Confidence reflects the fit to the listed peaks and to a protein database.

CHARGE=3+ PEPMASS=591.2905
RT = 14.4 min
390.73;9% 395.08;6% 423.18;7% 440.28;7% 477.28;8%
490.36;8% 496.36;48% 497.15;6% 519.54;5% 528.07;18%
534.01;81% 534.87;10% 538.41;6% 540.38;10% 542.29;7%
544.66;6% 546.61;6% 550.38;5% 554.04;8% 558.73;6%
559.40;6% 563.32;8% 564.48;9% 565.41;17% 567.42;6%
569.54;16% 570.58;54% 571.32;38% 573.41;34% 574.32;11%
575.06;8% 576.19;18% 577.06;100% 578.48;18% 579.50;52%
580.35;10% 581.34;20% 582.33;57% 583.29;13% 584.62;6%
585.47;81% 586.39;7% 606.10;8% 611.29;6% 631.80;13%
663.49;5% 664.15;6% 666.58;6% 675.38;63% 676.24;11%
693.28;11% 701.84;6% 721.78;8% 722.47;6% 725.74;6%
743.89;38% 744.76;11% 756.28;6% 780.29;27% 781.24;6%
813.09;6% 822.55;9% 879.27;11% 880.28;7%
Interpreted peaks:
y4+ 477.28
y5+ +E 606.10
y6+ +S 693.28
y7+ +S 780.29
y7++ 390.73
y11++ 581.34
y12++ +T 631.80
y13++ +S 675.38
y14++ +H 743.89
y15+++ +L 534.01
b3+ +(+43.01)-ELH 423.18
b5+ +ST 611.29
b8+ +PNG 879.27
b8++ 440.28
b10++ +LS 540.38
y14+++ or b9++ 496.36
prec-H2O+++ 585.47
y7+ iso1 781.24
b8+ iso1 880.28
ID: (+43.01)-ELHSTPNGLSSESSRK
Certainty: moderate, 80%
Neutral mass: 1770.850 Da

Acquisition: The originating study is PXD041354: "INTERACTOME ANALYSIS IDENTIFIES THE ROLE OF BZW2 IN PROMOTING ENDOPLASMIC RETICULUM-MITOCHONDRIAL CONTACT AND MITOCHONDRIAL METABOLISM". Origin (species): Homo sapiens. Sample conditions: strain: HEK293; material: cells; genotype: stable BZW2 expression; extract: anti-FLAG immunoprecipitation. enzyme=trypsin. For these measurements the instrument was Orbitrap Fusion and fragmentation was done by CID. The fragment scans are low resolution (about ±0.5 m/z).